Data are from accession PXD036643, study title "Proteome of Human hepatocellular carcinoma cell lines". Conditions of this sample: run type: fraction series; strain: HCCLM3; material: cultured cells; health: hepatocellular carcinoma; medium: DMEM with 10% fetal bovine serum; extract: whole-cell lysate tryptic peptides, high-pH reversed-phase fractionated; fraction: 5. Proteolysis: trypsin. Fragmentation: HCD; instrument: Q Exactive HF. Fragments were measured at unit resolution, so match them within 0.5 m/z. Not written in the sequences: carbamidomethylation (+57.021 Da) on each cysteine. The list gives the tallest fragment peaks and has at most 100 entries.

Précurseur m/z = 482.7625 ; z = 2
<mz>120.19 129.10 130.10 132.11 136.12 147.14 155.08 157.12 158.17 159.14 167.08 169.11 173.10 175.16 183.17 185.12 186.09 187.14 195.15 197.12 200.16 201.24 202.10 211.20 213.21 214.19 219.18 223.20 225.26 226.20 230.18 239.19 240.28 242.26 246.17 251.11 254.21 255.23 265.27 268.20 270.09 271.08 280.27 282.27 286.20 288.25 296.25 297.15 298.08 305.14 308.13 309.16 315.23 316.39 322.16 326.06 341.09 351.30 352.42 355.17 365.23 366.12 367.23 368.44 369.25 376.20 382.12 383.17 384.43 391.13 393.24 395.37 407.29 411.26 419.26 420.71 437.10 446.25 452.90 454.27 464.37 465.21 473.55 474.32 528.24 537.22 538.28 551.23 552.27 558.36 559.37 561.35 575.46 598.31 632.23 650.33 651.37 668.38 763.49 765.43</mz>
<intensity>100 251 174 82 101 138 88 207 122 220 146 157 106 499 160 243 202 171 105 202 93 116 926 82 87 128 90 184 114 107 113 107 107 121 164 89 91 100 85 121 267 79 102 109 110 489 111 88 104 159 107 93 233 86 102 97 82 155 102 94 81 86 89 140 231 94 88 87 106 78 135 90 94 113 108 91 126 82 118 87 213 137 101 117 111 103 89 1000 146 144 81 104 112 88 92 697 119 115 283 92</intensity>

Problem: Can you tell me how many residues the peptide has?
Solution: Length: 9 residues.

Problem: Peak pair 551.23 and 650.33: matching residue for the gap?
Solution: The peaks are 99.10 apart, matching valine (V) with residue mass 99.07.

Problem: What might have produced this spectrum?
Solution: SNLVSAAFR, firm, 99%

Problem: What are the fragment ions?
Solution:
mz,ion
175.16,y1
322.16,y2
393.24,y3
464.37,y4
551.23,y5
650.33,y6
763.49,y7
202.10,b2
315.23,b3
157.12,y1-H2O
185.12,b2-NH3
120.19,Imm-F
552.27,y5 iso1
651.37,y6 iso1

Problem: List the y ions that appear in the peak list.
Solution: y1, y2, y3, y4, y5, y6 and y7.